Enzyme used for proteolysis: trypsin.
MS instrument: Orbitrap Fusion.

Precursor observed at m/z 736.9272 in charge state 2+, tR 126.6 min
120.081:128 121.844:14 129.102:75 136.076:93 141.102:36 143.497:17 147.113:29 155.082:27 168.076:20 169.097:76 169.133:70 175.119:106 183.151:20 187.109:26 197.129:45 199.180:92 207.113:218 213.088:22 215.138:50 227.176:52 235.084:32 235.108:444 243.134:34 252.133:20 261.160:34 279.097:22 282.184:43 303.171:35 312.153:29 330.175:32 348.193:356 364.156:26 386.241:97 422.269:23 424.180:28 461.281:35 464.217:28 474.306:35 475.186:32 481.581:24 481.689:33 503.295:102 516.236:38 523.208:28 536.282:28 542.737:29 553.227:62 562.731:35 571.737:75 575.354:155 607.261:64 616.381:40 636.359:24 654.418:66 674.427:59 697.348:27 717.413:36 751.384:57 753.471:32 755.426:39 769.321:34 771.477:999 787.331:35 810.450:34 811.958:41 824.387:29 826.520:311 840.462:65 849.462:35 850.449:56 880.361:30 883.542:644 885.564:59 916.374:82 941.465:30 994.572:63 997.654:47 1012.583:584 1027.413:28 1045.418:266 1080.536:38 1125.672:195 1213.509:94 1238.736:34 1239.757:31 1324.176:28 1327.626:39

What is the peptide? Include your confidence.
SFLIEGPLINTIR
Posterior probability: 0.99
Not ruled out: none in contention

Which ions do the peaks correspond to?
[(883.542, "y8"), (1012.583, "y9"), (235.108, "b2"), (348.193, "b3"), (826.520, "y7"), (207.113, "a2"), (1125.672, "y10"), (120.081, "imm. F"), (175.119, "y1"), (503.295, "y4"), (199.180, "int LI-CO"), (994.572, "y9-H2O"), (227.176, "int LI"), (215.138, "int TI"), (197.129, "int TI-H2O"), (616.381, "y5"), (461.281, "b4"), (1238.736, "y11"), (243.134, "int IE"), (261.160, "int FL"), (155.082, "int GP")]

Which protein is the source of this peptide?
Pleckstrin homology domain-containing family N member 1 (PLEKHN1, Q494U1), residues 284 to 296.

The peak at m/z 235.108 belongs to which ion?
The signal at m/z 235.108 corresponds to b2, namely the first 2 residues (SF), charge 1+.

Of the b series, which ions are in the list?
b2, b3 and b4.